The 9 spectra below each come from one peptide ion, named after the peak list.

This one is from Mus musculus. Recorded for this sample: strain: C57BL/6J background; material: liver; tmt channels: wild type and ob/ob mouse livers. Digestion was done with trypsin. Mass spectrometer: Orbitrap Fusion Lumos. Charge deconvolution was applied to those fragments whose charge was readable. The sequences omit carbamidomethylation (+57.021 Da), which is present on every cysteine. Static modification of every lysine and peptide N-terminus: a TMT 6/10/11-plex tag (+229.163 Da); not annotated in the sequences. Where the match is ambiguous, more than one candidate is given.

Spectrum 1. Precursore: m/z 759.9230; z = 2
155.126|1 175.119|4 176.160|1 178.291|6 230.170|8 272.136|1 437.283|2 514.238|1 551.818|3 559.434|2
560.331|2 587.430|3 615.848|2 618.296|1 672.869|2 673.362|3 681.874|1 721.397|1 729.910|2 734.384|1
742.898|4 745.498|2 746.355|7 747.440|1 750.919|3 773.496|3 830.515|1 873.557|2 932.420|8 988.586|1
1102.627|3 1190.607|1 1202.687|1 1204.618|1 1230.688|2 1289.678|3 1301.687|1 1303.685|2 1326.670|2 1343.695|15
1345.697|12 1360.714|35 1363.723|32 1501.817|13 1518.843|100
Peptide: KGEGASNQNR (very high)
Elemental formula: C56[13C]8H109N19[15N]2O21 | Bond coverage: 8 of 9
Explained peaks: [(175.119, "y1"), (230.170, "tag ion"), (272.136, "y2-NH3"), (514.238, "y4-NH3"), (551.818, "b7^2"), (559.434, "a1"), (587.430, "b1"), (615.848, "b8^2"), (618.296, "y5"), (672.869, "b9^2"), (745.498, "a3"), (746.355, "y7"), (750.919, "prec-H2O^2"), (773.496, "b3"), (830.515, "b4"), (932.420, "y9"), (988.586, "b6"), (1102.627, "b7"), (1202.687, "a8"), (1230.688, "b8"), (1518.843, "prec")]

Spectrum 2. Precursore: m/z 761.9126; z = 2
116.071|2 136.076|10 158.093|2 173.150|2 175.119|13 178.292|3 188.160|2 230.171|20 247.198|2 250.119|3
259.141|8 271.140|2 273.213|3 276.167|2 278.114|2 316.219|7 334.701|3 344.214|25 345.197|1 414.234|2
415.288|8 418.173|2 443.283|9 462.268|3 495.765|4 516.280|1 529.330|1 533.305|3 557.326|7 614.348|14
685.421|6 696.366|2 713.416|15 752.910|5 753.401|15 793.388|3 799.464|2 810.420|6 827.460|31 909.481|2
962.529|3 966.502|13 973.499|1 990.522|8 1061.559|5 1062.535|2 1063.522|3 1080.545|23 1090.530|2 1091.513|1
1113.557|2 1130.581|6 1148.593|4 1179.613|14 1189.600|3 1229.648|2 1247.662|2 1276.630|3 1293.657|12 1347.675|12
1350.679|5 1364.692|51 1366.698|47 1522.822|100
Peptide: NVNGVNYASVTR (very high)
Elemental formula: C62[13C]4H108N19[15N]O21 | Bond coverage: 11 of 11
Explained peaks: [(136.076, "imm Y"), (158.093, "y1-NH3"), (175.119, "y1"), (230.171, "tag ion"), (250.119, "int. NY-CO"), (259.141, "y2-NH3"), (271.140, "int. VNG"), (276.167, "y2"), (278.114, "int. NY"), (316.219, "a1"), (344.214, "b1"), (415.288, "a2"), (443.283, "b2"), (462.268, "y4"), (516.280, "y5-NH3"), (529.330, "a3"), (533.305, "y5"), (557.326, "b3"), (614.348, "b4"), (685.421, "a5"), (696.366, "y6"), (713.416, "b5"), (752.910, "prec-H2O^2"), (753.401, "prec-NH3^2"), (793.388, "y7-NH3"), (799.464, "a6"), (810.420, "y7"), (827.460, "b6"), (909.481, "y8"), (962.529, "a7"), (966.502, "y9"), (973.499, "b7-NH3"), (990.522, "b7"), (1061.559, "b8"), (1062.535, "y10-H2O"), (1063.522, "y10-NH3"), (1080.545, "y10"), (1130.581, "b9-H2O"), (1148.593, "b9"), (1179.613, "y11"), (1229.648, "b10-H2O"), (1247.662, "b10"), (1522.822, "prec")]

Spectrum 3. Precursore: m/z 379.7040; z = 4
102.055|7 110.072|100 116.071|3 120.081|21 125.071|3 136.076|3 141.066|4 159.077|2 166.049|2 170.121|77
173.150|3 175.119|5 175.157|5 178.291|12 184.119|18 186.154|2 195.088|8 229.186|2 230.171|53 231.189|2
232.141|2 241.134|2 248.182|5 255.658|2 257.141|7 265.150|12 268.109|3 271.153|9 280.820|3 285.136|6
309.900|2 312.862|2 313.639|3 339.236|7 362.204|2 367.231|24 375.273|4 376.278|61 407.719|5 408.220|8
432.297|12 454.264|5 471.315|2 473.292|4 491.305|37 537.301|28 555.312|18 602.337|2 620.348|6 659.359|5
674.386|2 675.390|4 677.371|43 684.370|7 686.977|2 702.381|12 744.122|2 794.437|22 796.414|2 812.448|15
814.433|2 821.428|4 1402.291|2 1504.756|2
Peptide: HSTFHGEDK (very high)
Elemental formula: C61[13C]8H104N16[15N]2O20 | Bond coverage: 8 of 8
Explained peaks: [(102.055, "imm E"), (110.072, "imm H"), (120.081, "imm F"), (184.119, "b1^2"), (195.088, "int. HG"), (230.171, "tag ion"), (257.141, "int. FH-CO"), (285.136, "int. FH"), (339.236, "a1"), (367.231, "b1"), (376.278, "y1"), (407.719, "y5^2"), (454.264, "b2"), (473.292, "y2-H2O"), (491.305, "y2"), (537.301, "b3-H2O"), (555.312, "b3"), (602.337, "y3-H2O"), (620.348, "y3"), (659.359, "y4-H2O"), (674.386, "a4"), (677.371, "y4"), (684.370, "b4-H2O"), (702.381, "b4"), (796.414, "y5-H2O"), (814.433, "y5"), (821.428, "b5-H2O")]

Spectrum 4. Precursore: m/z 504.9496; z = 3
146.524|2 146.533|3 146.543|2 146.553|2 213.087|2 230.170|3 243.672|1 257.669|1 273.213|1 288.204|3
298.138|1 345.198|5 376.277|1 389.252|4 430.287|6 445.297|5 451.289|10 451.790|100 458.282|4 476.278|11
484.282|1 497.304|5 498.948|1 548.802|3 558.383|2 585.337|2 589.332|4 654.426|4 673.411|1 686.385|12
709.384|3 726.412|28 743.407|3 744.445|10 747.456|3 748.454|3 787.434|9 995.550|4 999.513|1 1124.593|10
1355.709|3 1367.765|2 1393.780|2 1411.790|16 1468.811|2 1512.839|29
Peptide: RQPDTPAELRT (very high)
Elemental formula: C61[13C]4H110N19[15N]O21 | Bond coverage: 7 of 10
Explained peaks: [(230.170, "tag ion"), (257.669, "b2^2"), (298.138, "int. PAE"), (389.252, "y3"), (497.304, "b2-NH3"), (498.948, "prec-H2O^3"), (589.332, "y5"), (686.385, "y6"), (709.384, "b4-NH3"), (726.412, "b4"), (787.434, "y7"), (995.550, "b7"), (999.513, "y9"), (1124.593, "b8"), (1393.780, "b10"), (1512.839, "prec")]

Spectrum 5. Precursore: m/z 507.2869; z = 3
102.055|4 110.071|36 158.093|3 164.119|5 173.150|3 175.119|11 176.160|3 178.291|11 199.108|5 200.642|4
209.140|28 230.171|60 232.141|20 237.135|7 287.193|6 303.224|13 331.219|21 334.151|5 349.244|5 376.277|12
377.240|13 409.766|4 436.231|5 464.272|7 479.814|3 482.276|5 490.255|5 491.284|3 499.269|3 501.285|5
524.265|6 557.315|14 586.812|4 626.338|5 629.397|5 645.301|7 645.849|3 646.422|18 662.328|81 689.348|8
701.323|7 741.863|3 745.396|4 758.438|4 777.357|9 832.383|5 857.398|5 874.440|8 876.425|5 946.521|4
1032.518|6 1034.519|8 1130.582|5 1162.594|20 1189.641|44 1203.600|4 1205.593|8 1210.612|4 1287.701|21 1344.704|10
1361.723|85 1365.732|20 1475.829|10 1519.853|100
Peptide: TPESTENRK (high)
Elemental formula: C58[13C]8H112N16[15N]2O22 | Bond coverage: 5 of 8
Explained peaks: [(102.055, "imm E"), (230.171, "tag ion"), (303.224, "a1"), (331.219, "b1"), (376.277, "y1"), (482.276, "y6^2"), (501.285, "prec-H2O^3"), (557.315, "b3"), (586.812, "y8-NH3^2"), (626.338, "b4-H2O"), (629.397, "y3-NH3"), (646.422, "y3"), (745.396, "b5"), (758.438, "y4-NH3"), (874.440, "b6"), (946.521, "y6-NH3"), (1189.641, "y8"), (1519.853, "prec")]

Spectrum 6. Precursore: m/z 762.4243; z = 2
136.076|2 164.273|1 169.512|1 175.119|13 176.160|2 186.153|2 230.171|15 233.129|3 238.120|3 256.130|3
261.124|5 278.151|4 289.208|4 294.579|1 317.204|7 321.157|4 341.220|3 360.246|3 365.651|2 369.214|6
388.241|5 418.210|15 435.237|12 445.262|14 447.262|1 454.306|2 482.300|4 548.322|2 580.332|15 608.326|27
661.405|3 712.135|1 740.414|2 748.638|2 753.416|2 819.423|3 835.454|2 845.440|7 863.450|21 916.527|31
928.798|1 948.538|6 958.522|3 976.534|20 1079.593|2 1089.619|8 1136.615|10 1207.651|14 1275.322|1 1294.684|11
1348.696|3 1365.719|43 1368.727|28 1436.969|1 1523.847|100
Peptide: SAGYPGTLIPYR (very high)
Elemental formula: C68[13C]4H111N16[15N]O19 | Bond coverage: 8 of 11
Explained peaks: [(136.076, "imm Y"), (175.119, "y1"), (230.171, "tag ion"), (233.129, "int. YP-CO"), (238.120, "int. PGT-H2O"), (256.130, "int. PGT"), (261.124, "int. YP"), (289.208, "a1"), (317.204, "b1"), (321.157, "y2-NH3"), (360.246, "a2"), (369.214, "int. PGTL"), (388.241, "b2"), (418.210, "y3-NH3"), (435.237, "y3"), (445.262, "b3"), (482.300, "int. PGTLI"), (548.322, "y4"), (580.332, "a4"), (608.326, "b4"), (661.405, "y5"), (753.416, "prec-H2O^2"), (835.454, "a7"), (845.440, "b7-H2O"), (863.450, "b7"), (916.527, "y8"), (948.538, "a8"), (958.522, "b8-H2O"), (976.534, "b8"), (1079.593, "y9"), (1089.619, "b9"), (1136.615, "y10"), (1207.651, "y11"), (1523.847, "prec")]

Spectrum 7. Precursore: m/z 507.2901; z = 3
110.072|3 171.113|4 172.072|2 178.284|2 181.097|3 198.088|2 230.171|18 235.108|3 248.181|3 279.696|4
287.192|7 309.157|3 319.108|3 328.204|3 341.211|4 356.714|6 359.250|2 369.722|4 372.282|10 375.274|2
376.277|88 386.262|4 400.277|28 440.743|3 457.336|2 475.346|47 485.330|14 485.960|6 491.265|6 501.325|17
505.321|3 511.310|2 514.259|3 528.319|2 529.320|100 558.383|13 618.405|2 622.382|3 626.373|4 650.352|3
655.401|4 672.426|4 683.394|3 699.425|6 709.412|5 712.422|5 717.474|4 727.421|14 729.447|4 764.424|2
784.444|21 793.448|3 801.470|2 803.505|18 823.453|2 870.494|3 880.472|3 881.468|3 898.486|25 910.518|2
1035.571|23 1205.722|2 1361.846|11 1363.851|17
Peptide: GIEPTGNM[+15.9949]VK (very high)
Elemental formula: C60[13C]8H116N14[15N]2O20S | Bond coverage: 9 of 9
Explained peaks: [(172.072, "int. GN"), (230.171, "tag ion"), (287.192, "b1"), (319.108, "int. GNM[+15.9949]"), (359.250, "y1-NH3"), (372.282, "a2"), (376.277, "y1"), (400.277, "b2"), (457.336, "y2-H2O"), (475.346, "y2"), (485.960, "prec-CH4SO^3"), (501.325, "a3"), (511.310, "b3-H2O"), (529.320, "b3"), (558.383, "y3-CH4SO"), (622.382, "y3"), (626.373, "b4"), (672.426, "y4-CH4SO"), (699.425, "a5"), (709.412, "b5-H2O"), (727.421, "b5"), (729.447, "y5-CH4SO"), (784.444, "b6"), (793.448, "y5"), (870.494, "a7"), (880.472, "b7-H2O"), (881.468, "b7-NH3"), (898.486, "b7")]

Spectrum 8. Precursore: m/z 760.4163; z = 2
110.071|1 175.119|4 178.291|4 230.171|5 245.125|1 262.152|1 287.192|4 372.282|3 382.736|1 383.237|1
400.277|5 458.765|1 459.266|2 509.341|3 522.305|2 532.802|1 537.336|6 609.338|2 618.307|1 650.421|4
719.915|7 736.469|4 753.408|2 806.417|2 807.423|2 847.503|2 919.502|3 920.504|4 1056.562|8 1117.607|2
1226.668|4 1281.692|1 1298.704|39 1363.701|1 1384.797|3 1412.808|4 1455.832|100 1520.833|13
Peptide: GLHLNM[+15.9949]SFISR (high)
Elemental formula: C64[13C]4H111N18[15N]O18S | Bond coverage: 9 of 10
Explained peaks: [(110.071, "imm H"), (175.119, "y1"), (230.171, "tag ion"), (245.125, "y2-NH3"), (262.152, "y2"), (287.192, "b1"), (372.282, "a2"), (382.736, "b5^2"), (400.277, "b2"), (509.341, "a3"), (522.305, "y4"), (537.336, "b3"), (609.338, "y5"), (650.421, "b4"), (806.417, "y7-CH4SO"), (807.423, "y7-CH4SO 13C"), (847.503, "b6-CH4SO"), (919.502, "y8-CH4SO"), (1056.562, "y9-CH4SO")]

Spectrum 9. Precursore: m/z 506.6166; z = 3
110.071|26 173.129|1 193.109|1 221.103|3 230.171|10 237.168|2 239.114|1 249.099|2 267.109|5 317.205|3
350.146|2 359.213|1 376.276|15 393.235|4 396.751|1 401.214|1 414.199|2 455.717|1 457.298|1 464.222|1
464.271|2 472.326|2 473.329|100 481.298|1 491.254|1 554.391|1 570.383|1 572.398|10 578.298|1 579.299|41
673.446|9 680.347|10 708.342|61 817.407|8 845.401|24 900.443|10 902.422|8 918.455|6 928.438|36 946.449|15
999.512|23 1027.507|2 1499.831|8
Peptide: SFDEHTVPK (very high)
Elemental formula: C63[13C]8H110N14[15N]2O20 | Bond coverage: 8 of 8
Explained peaks: [(110.071, "imm H"), (221.103, "int. HT-H2O"), (230.171, "tag ion"), (237.168, "y2^2"), (239.114, "int. HT"), (249.099, "int. EH-H2O"), (267.109, "int. EH"), (317.205, "b1"), (376.276, "y1"), (396.751, "y5-H2O^2"), (414.199, "b5-H2O^2"), (464.271, "b2"), (473.329, "y2"), (554.391, "y3-H2O"), (572.398, "y3"), (579.299, "b3"), (673.446, "y4"), (680.347, "a4"), (708.342, "b4"), (817.407, "a5"), (845.401, "b5"), (918.455, "a6"), (928.438, "b6-H2O"), (946.449, "b6"), (1027.507, "b7-H2O")]